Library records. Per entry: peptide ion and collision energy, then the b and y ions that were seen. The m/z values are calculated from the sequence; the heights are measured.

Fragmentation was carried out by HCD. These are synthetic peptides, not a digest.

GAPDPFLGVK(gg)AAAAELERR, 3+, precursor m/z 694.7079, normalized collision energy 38
129.066 2 b2
166.114 2 y2(2+)
175.119 15 y1
226.119 2 b3
331.220 7 y2
460.263 2 y3
493.773 3 y9(2+)
573.347 3 y4
614.841 12 y10(2+)
664.376 8 y11(2+)
692.886 62 y12(2+)
702.389 1 y5
749.428 60 y13(2+)
773.426 1 y6
822.963 33 y14(2+)
844.464 2 y7
871.489 100 y15(2+)
915.501 2 y8
929.003 9 y16(2+)
977.529 5 y17(2+)
986.538 4 y9
1228.676 4 y10
1384.766 1 y12

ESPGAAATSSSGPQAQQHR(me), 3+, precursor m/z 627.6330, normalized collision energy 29
189.135 7 y1
217.082 14 b2
326.194 11 y2
439.733 29 y7(2+)
454.252 11 y3
468.244 21 y8(2+)
511.760 14 y9(2+)
555.276 29 y10(2+)
582.311 18 y4
598.792 39 y11(2+)
649.316 79 y12(2+)
653.348 21 y5
684.834 100 y13(2+)
720.353 100 y14(2+)
755.871 32 y15(2+)
781.406 7 y6
784.382 68 y16(2+)
832.909 68 y17(2+)
878.459 18 y7
935.481 14 y8
1022.513 11 y9
1109.545 7 y10
1196.577 7 y11

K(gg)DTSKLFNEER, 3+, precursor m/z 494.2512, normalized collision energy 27
175.119 11 y1
274.127 2 y4(2+)
304.162 26 y2
337.677 2 b5(2+)
347.661 10 y5(2+)
358.172 11 b2
394.219 7 b6(2+)
404.203 9 y6(2+)
433.204 22 y3
459.220 6 b3
467.753 10 b7(2+)
468.251 19 y7(2+)
511.767 15 y8(2+)
546.252 8 b4
547.247 74 y4
562.291 95 y9(2+)
589.296 5 b9(2+)
619.804 100 y10(2+)
653.817 2 b10(2+)
674.347 17 b5
694.315 77 y5
787.431 8 b6
807.400 29 y6
934.499 3 b7
935.495 4 y7
1022.527 2 y8
1123.574 2 y9

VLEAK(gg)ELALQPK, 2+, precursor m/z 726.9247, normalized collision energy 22
147.113 6 y1
213.160 21 b2
244.166 100 y2
342.202 19 b3
372.224 38 y3
413.239 14 b4
485.308 23 y4
556.345 57 y5
620.848 92 y10(2+)
655.377 30 b5
669.429 18 y6
677.390 28 y11(2+)
784.420 15 b6
798.472 42 y7
897.504 24 b7
968.541 18 b8
1040.610 25 y8
1081.625 43 b9
1111.647 37 y9
1209.684 90 b10
1240.690 27 y10

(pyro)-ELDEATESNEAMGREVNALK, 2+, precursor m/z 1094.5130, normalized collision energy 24
147.113 33 y1
260.197 29 y2
331.234 18 y3
340.150 7 b3
445.277 33 y4
469.193 20 b4
540.230 24 b5
544.345 19 y5
641.278 22 b6
666.340 6 y12(2+)
673.388 12 y6
709.856 41 y13(2+)
758.323 5 b14(2+)
770.320 11 b7
774.378 12 y14(2+)
824.902 22 y15(2+)
860.420 50 y16(2+)
886.510 26 y8
924.941 100 y17(2+)
964.918 75 b18(2+)
982.455 14 y18(2+)
1017.551 13 y9
1088.588 20 y10
1100.438 25 b10
1171.475 9 b11
1217.631 6 y11
1331.674 7 y12
1418.706 19 y13
1547.748 7 y14
1743.749 14 b16
1857.792 8 b17
1928.829 11 b18